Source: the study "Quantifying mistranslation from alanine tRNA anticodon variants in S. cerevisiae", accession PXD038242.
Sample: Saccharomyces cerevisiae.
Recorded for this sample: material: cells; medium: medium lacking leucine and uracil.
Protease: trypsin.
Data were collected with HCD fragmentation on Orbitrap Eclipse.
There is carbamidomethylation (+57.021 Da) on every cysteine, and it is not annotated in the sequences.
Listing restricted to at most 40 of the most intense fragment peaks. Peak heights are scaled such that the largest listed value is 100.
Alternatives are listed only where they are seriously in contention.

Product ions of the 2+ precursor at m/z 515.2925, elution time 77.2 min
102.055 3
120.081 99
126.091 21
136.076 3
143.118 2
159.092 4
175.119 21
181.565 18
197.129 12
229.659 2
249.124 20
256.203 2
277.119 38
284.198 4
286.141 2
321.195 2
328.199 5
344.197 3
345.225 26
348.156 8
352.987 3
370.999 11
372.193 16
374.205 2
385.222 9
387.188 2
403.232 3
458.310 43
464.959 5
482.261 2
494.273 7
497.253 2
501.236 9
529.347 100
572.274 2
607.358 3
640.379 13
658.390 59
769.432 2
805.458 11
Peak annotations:
102.055  imm. E
120.081  imm. F
126.091  imm. K(ac)-NH3
143.118  imm. K(ac)
175.119  y1
197.129  a2
249.124  internal FE-CO
256.203  internal LK[Acetyl]-CO
277.119  internal FE
284.198  internal LK[Acetyl]
328.199  y2-NH3
344.197  a3
345.225  y2
348.156  internal FEA
372.193  b3
403.232  y6(2+)
458.310  y3
501.236  b4
529.347  y4
572.274  b5
640.379  y5-H2O
658.390  y5
805.458  y6
Ranking:
  [Gln->pyro-Glu]-QIFEALK[Acetyl]R: very high
PTMs: cyclisation to pyroglutamate on the N-terminus and acetylation on K7
Formula: C48H76N12O13
Mass error: +4.8 ppm
Backbone bonds with an ion: 6 of 7
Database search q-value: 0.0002
Neutral mass: 1028.570 Da